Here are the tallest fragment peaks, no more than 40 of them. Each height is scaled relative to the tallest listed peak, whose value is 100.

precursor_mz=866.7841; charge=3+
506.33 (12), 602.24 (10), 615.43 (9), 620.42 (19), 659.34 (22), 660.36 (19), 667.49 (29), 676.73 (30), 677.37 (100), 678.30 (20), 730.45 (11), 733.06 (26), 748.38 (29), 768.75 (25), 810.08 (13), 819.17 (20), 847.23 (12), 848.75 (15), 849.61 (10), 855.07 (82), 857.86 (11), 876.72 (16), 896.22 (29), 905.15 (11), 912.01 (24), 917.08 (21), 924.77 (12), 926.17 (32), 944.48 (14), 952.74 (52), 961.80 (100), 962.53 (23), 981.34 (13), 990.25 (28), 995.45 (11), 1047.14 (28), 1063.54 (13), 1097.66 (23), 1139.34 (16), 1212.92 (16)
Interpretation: AIQTTVHTDAVTIIATDVAGNTTER
Certainty: very high
Other contenders: n/a
Modifications: none | Precursor mass error: +0.3 ppm | Matched intensity: 75% | Observed mass: 2597.330 Da | Residues whose order the peaks leave open: A1-H7, T8-I13, T23-E24
Interpreted peaks:
506.33 12 y4
602.24 10 y5-H2O
615.43 9 unassigned
620.42 19 y5
659.34 22 y6-H2O
660.36 19 unassigned
667.49 29 b13-H2O^2
676.73 30 b13^2
677.37 100 y6
678.30 20 y6 13C
730.45 11 y7-H2O
733.06 26 b14^2
748.38 29 y7
768.75 25 b15^2
810.08 13 b16-H2O^2
819.17 20 b16^2
847.23 12 unassigned
848.75 15 unassigned
849.61 10 unassigned
855.07 82 unassigned
857.86 11 unassigned
876.72 16 b17^2
896.22 29 unassigned
905.15 11 unassigned
912.01 24 unassigned
917.08 21 b18-H2O^2
924.77 12 y18^2
926.17 32 b18^2
944.48 14 y9-H2O
952.74 52 b19-H2O^2
961.80 100 b19^2
962.53 23 y9
981.34 13 unassigned
990.25 28 b20^2
995.45 11 unassigned
1047.14 28 b21^2
1063.54 13 y10
1097.66 23 b22^2
1139.34 16 b23-H2O^2
1212.92 16 b24^2

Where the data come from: The study covers Bathymodiolus thermophilus and Bathymodiolus azoricus. Sample details: material: gill tissue. For digestion, trypsin was used. MS2 resolution: low (0.5 m/z tolerance).